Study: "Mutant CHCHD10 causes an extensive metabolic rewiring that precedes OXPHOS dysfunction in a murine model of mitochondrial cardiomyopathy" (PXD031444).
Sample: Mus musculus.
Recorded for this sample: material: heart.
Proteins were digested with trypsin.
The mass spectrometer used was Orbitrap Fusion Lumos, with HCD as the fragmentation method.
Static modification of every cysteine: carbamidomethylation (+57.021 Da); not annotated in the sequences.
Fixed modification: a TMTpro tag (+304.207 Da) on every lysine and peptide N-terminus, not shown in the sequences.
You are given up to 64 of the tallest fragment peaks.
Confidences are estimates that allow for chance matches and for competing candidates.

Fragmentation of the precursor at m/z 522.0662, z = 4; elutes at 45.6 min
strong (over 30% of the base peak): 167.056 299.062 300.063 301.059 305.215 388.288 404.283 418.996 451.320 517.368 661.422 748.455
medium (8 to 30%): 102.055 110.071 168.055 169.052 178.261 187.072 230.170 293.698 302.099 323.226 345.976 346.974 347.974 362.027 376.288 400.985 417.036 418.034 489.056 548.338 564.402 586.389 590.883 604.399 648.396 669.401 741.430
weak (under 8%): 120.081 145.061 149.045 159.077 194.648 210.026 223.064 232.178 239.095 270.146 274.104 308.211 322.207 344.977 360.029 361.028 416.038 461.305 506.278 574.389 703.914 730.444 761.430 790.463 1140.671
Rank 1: VLSGEDKSN(-nh3)IK (favoured)
Neutral mass: 2084.236 Da
Ion assignments: y1 (451.320) | y2 (564.402) | y4 (748.455) | y5 2+ (590.883) | y6 2+ (648.396) | y8 2+ (741.430) | b1 (404.283) | b2 (517.368) | b3 (604.399) | b4 (661.422) | b5 (790.463) | b7 2+ (669.401) | b9 2+ (761.430) | y4-H2O (730.444) | b3-H2O (586.389) | b8-H2O 2+ (703.914) | a1 (376.288) | internal-SGE (274.104) | internal-GED (302.099) | E immonium (102.055) | intact tag (305.215)